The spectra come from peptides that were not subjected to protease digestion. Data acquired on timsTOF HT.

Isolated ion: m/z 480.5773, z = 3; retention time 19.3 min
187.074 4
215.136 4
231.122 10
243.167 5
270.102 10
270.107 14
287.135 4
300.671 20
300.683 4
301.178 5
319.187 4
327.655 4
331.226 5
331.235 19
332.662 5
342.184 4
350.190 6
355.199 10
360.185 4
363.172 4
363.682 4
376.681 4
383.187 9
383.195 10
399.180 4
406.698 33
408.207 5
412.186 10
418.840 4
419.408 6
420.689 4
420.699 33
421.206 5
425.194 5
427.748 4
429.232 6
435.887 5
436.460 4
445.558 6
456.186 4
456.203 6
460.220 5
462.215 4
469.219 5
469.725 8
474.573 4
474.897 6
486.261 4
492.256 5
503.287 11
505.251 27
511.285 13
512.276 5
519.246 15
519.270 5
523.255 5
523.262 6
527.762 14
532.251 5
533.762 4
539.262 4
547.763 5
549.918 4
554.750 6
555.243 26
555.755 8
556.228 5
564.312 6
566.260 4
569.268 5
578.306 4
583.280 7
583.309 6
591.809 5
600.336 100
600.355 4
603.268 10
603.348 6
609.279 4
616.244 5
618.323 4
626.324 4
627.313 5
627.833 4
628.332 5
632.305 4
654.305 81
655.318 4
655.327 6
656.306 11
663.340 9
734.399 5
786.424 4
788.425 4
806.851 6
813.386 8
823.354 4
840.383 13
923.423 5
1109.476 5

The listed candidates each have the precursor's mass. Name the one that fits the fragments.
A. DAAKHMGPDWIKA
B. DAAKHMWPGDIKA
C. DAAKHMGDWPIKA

B = DAAKHMWPGDIKA. How many b and y ions match? 11 for A, 16 for B and 10 for C.

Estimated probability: 99%
Annotated peaks: b(2) (187.074); PGD internal (270.107); y(6)^2+ (300.671); b(6)^2+ (327.655); y(3) (331.235); PGDI internal (383.195); b(7)-NH3^2+ (412.186); b(7)^2+ (420.699); y(4)-NH3 (429.232); WPGD internal (456.186); b(8)-H2O^2+ (460.220); b(8)^2+ (469.219); parent-H2O^3+ (474.573); parent-NH3^3+ (474.897); y(5)-NH3 (486.261); y(5) (503.287); b(5)-H2O (505.251); PGDIK internal (511.285); y(9)-NH3^2+ (519.246); b(5) (523.262); y(9)^2+ (527.762); b(10)^2+ (555.243); KHMW internal (583.280); y(6)-NH3 (583.309); y(10)^2+ (591.809); y(6) (600.336); b(11)-NH3^2+ (603.268); y(11)-H2O^2+ (618.323); b(6) (654.305); y(7) (786.424); b(7)-NH3 (823.354); b(7) (840.383); b(10) (1109.476)